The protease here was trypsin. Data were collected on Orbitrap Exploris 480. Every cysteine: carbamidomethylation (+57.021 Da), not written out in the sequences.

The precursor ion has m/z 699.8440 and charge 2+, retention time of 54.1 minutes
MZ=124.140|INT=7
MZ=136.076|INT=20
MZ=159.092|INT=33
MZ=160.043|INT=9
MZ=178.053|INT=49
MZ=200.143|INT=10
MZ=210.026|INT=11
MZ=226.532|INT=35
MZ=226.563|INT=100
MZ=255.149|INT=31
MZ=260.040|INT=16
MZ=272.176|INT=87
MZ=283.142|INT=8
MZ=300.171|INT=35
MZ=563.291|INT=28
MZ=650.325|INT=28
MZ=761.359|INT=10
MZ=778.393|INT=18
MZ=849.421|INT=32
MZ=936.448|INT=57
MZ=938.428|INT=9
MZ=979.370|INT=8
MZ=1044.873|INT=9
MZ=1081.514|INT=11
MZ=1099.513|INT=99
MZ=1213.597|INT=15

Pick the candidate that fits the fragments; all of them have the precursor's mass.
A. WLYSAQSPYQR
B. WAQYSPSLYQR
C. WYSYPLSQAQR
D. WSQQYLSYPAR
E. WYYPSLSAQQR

Answer: A

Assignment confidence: confident, 99%
Peaks accounted for:
* 136.076 = immonium Y
* 159.092 = immonium W
* 272.176 = a2
* 300.171 = b2
* 563.291 = y4
* 650.325 = y5
* 761.359 = y6-NH3
* 778.393 = y6
* 849.421 = y7
* 936.448 = y8
* 1081.514 = y9-H2O
* 1099.513 = y9